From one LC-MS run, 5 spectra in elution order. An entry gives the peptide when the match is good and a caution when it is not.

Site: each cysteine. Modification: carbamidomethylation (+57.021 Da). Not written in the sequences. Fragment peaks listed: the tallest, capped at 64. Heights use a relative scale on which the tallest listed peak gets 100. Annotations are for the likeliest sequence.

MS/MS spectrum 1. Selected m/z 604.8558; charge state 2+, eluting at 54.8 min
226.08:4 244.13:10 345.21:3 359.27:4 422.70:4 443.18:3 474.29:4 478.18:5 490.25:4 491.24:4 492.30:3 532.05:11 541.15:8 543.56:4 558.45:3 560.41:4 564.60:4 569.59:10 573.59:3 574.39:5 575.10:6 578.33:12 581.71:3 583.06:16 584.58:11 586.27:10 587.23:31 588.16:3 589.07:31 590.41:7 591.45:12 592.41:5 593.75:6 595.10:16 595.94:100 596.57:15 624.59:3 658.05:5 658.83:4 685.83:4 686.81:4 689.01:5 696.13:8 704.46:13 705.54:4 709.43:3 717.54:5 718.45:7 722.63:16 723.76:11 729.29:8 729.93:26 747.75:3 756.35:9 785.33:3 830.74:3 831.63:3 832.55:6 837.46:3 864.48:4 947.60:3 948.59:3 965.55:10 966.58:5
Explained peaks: y2 = 244.13; y3 = 345.21; y4 = 492.30; y5 = 591.45; y6 = 704.46; y7 = 832.55; y9^2 = 541.15; y10^2 = 569.59; b7 = 717.54; b8 = 864.48; b9 = 965.55; y4-18 = 474.29; y5-17 = 574.39; b9-18 = 947.60; a6 = 590.41; b10^2 or y9-18^2 = 532.05; prec-18^2 = 595.94; y5 M+1 = 592.41; y6 M+1 = 705.54; b9 M+1 = 966.58
Potential peptides:
1) AGTFKLVFTPK (secure)

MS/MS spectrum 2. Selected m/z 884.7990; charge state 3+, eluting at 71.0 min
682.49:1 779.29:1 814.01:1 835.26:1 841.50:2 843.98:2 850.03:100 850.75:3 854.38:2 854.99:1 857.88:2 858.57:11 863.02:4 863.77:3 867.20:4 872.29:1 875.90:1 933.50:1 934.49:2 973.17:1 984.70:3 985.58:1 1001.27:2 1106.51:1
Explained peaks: none
Potential peptides: unassigned

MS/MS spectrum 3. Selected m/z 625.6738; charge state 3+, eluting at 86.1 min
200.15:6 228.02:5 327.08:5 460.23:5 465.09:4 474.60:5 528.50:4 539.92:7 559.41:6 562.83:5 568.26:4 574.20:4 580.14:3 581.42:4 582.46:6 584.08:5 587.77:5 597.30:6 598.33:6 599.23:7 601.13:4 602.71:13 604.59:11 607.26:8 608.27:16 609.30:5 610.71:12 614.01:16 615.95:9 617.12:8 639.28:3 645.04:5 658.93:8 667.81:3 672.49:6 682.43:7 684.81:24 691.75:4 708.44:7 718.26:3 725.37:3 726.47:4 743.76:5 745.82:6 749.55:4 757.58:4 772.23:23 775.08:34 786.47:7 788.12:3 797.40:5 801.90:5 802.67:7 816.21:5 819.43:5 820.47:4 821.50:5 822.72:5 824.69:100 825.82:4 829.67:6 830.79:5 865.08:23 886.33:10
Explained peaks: y4 = 460.23; y5 = 559.41; y6 = 672.49; y7 = 819.43; y13^2 = 775.08; y14^2 = 824.69; b2 = 228.02; b3 = 327.08; b7 = 797.40; b10^2 = 602.71; b15^2 = 865.08
Potential peptides:
1) NLVNKEVMQM(+15.99)LVELAK (probable)
2) NLVNKEVM(+15.99)QMLVELAK (outside chance)

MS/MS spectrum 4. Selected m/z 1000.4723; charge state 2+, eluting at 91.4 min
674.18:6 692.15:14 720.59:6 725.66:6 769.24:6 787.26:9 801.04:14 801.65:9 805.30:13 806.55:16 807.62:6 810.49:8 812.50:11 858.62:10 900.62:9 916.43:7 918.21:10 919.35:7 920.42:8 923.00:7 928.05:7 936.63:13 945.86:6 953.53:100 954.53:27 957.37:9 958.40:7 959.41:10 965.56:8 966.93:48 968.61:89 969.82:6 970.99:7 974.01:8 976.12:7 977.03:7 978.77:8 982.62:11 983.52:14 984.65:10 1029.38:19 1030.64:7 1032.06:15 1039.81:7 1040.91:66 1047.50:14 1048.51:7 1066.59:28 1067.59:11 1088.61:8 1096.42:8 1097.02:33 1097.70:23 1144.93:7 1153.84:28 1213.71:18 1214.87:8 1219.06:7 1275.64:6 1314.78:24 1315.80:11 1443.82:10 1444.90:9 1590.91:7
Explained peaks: y8 = 953.53; y9 = 1066.59; y10 = 1213.71; y11 = 1314.78; y12 = 1443.82; y13 = 1590.91; b6 = 787.26; b8 = 1047.50; b10 = 1275.64; b6-18 = 769.24; b7-18 = 916.43; b8-18 = 1029.38; y8 M+1 = 954.53; b8 M+1 = 1048.51; y9 M+1 = 1067.59; y10 M+1 = 1214.87; y11 M+1 = 1315.80; y12 M+1 = 1444.90
Potential peptides:
1) M(+15.99)M(+15.99)DFETFLPMLQHISK (secure)

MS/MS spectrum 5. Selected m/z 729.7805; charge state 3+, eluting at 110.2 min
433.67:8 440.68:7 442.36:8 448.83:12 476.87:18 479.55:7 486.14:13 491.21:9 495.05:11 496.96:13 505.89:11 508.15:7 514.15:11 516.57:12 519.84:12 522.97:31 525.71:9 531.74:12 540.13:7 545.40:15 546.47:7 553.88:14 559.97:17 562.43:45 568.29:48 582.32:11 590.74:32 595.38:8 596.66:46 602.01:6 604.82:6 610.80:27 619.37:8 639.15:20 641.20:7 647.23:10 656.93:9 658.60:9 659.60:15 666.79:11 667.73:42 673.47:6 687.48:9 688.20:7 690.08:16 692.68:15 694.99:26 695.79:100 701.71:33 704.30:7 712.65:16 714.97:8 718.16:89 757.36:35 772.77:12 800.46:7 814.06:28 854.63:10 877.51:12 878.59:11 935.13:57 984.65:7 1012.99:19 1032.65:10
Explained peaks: none
Potential peptides: none found

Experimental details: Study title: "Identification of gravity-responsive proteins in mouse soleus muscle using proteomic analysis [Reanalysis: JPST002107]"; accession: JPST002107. The specimen is from Mus musculus. The proteins were cleaved with trypsin. The mass spectrometer used was LTQ Orbitrap Elite, with CID as the fragmentation method. The fragment scans are low resolution (about ±0.5 m/z).